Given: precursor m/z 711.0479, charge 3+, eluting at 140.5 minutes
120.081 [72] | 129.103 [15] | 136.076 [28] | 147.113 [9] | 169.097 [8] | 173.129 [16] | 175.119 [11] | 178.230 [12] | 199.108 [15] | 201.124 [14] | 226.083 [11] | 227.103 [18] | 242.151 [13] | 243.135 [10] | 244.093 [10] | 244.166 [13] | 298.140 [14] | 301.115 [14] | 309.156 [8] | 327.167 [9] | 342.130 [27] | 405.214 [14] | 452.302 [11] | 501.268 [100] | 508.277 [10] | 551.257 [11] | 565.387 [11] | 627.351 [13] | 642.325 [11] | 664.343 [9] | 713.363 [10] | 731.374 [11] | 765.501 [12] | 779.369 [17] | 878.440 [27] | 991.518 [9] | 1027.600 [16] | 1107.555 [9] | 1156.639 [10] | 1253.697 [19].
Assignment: QLYPASAFPEDFSILTTVK(+4.03) (0.99)
Chemical formula: C100H147[2H]4N21O30; Theoretical neutral mass: 2130.1187 Da; Share of listed intensity explained: 57%; Bond coverage: 9 of 18; Species: Homo sapiens; Measured neutral mass: 2130.122 Da; Residues the ladder does not order: Q1-L2, P4-A7, D11-F12, S13-I14, T16-K19
What each peak is:
mz,ion
120.081,imm(F)
136.076,imm(Y)
878.440,b8
342.130,int(PED)
1253.697,y11
227.103,int(PE)
1027.600,y9
173.129,int(SI-CO)
199.108,int(PE-CO)
405.214,b3
201.124,int(SI)
242.151,b2
627.351,y11^2
765.501,y7
731.374,b7
565.387,y5
642.325,b6-H2O
452.302,y4
1156.639,y10
713.363,b7-H2O
327.167,int(PASA)
169.097,int(PA)

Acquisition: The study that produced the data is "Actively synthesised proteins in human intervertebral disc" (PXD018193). The origin of the sample is Homo sapiens. The sample: material: nucleus pulposus; clinical group: adolescent idiopathic scoliosis (young, non-degenerated); treatment: ex vivo explant culture with heavy arginine and lysine in hypoxia (1% oxygen); time: 7 days; medium: arginine- and lysine-free alpha-MEM with 10% dialysed FBS, Arg6 and Lys4. Enzymatic digestion was performed using trypsin. The mass spectrometer used was Orbitrap Fusion Lumos, with HCD as the fragmentation method.